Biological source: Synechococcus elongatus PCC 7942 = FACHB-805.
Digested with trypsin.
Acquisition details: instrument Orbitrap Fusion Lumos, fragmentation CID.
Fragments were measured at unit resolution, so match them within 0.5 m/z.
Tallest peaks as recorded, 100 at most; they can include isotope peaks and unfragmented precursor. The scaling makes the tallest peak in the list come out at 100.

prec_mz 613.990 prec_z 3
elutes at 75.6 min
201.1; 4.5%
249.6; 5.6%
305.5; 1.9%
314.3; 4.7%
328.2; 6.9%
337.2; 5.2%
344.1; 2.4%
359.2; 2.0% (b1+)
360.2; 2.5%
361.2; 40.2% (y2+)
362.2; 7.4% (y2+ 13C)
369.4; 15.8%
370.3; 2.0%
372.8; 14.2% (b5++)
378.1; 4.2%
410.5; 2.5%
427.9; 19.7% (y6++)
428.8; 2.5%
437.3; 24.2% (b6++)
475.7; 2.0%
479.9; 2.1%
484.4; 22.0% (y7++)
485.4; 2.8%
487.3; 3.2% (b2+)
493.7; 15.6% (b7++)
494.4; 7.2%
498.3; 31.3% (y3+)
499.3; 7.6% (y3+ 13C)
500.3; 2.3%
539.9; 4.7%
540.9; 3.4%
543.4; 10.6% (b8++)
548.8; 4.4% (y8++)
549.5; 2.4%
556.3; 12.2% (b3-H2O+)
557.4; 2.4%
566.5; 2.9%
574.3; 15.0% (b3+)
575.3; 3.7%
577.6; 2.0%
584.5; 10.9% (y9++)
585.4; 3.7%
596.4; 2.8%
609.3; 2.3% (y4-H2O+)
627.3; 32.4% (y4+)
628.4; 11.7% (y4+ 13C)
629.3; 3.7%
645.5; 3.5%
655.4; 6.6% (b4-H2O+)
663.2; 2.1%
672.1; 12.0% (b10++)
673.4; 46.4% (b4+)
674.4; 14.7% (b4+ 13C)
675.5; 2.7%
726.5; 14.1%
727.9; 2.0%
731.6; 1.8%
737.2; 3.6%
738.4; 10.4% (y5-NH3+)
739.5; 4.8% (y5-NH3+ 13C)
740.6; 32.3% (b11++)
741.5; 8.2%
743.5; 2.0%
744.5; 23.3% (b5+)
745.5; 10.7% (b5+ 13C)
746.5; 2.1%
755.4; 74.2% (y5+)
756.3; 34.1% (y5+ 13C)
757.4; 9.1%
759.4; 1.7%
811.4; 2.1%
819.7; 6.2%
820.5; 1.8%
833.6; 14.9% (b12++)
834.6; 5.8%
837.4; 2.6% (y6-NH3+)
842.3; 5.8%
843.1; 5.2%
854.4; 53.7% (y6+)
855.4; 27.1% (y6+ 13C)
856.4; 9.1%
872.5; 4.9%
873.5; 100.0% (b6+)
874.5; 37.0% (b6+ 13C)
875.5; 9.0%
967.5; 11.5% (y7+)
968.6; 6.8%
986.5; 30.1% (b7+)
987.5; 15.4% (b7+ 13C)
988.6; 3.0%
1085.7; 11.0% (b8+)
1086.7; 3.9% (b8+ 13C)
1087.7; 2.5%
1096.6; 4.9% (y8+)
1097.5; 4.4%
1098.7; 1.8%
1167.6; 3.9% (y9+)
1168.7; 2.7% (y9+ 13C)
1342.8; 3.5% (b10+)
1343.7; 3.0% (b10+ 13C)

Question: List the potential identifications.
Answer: [TMT6plex]-EQSVAEIVQEHWR
Estimated confidence: 99%

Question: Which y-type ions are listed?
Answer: y2, y3, y4, y5, y6, y7, y8 and y9.

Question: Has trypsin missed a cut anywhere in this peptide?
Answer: Count: 0.

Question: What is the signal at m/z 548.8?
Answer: Identity of m/z 548.8: y8++ - the last 8 residues (EIVQEHWR), charge 2+.

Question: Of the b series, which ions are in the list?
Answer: b1, b2, b3, b4, b5, b6, b7, b8, b10, b11 and b12.